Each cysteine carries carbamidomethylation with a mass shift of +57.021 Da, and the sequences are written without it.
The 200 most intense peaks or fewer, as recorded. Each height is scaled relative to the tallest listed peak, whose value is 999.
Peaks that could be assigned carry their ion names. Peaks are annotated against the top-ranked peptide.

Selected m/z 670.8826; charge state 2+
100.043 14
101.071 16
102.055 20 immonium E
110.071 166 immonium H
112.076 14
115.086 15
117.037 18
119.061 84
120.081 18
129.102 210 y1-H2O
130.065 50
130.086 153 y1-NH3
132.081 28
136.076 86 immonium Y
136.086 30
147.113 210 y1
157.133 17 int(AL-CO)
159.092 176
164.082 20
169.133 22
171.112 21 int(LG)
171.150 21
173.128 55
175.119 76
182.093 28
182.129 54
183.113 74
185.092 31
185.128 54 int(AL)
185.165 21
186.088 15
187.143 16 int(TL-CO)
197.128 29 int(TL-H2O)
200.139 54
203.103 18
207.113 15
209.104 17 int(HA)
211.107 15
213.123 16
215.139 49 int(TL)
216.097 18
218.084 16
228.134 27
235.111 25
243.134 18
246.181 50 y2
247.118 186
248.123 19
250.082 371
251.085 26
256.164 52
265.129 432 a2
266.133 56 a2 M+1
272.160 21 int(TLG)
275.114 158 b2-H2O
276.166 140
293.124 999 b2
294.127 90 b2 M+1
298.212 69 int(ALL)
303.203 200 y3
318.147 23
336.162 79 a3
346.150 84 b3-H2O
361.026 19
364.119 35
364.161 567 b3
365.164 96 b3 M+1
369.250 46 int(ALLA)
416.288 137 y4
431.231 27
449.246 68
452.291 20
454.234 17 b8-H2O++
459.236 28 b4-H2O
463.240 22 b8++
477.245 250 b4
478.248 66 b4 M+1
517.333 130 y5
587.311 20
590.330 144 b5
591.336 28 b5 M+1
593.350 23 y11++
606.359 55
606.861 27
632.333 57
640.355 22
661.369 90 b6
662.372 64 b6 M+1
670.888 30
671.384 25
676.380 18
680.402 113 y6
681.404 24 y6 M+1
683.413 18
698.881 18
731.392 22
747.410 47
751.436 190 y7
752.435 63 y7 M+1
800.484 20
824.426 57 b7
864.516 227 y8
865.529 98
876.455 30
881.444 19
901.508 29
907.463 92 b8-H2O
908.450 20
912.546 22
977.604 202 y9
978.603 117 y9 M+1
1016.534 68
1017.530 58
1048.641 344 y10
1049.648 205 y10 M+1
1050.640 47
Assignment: (+26.02)-EHALLAYTLGVK 85%
Modifications: an acetaldehyde adduct on the N-terminus
Monoisotopic mass: 1339.7500 Da
Mass error: +0.5 ppm
Share of listed intensity explained: 70%
Bonds covered: 11 of 11
Observed mass: 1339.751 Da

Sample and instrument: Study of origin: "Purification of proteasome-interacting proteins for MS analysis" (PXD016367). Sample source (organism): Homo sapiens. Sample conditions: strain: HCT116; material: cells; genotype: PSMD6-EGFP-3xFLAG knock-in (homozygous); treatment: formaldehyde cross-linking 0.2%; extract: anti-FLAG pull-down, FLAG peptide elution. Enzyme used for proteolysis: trypsin. Fragmentation was carried out by HCD, with Q Exactive as the instrument.